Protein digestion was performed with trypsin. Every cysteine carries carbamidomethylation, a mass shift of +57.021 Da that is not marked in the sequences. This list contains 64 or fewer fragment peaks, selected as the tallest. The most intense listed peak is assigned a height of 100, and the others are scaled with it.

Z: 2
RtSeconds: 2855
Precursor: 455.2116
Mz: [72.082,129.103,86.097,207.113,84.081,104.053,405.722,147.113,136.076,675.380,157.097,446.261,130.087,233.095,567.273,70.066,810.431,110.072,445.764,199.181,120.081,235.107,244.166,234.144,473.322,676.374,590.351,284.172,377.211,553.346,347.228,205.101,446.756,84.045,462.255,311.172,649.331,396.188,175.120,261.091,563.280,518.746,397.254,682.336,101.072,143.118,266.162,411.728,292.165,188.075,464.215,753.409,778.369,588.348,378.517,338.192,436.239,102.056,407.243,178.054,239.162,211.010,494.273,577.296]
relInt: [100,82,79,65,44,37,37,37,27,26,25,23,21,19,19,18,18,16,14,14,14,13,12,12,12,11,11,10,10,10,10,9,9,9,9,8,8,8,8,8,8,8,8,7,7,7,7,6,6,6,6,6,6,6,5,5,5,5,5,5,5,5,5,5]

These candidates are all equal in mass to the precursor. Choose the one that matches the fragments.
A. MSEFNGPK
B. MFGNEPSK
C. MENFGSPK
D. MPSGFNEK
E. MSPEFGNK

Final answer: C, MENFGSPK. Matching the b and y ions to the spectrum gives 3 for A, 3 for B, 5 for C, 2 for D and 2 for E.

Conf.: 98%
Identified fragments: 147.113 = y1; 244.166 = y2; 649.331 = y6; 778.369 = y7; 261.091 = b2; 129.103 = y1-H2O; 130.087 = y1-NH3; 233.095 = a2; 70.066 = immonium P; 84.045 = immonium E-H2O; 84.081 = immonium K-NH3; 102.056 = immonium E; 104.053 = immonium M; 120.081 = immonium F
Further peaks fit a co-eluting peptide: VGYKDISK/2 at m/z 455.26, with 157.097 = b2; 234.144 = y2; 347.228 = y3; 462.255 = y4; 563.280 = b5; 590.351 = y5; 753.409 = y6; 810.431 = y7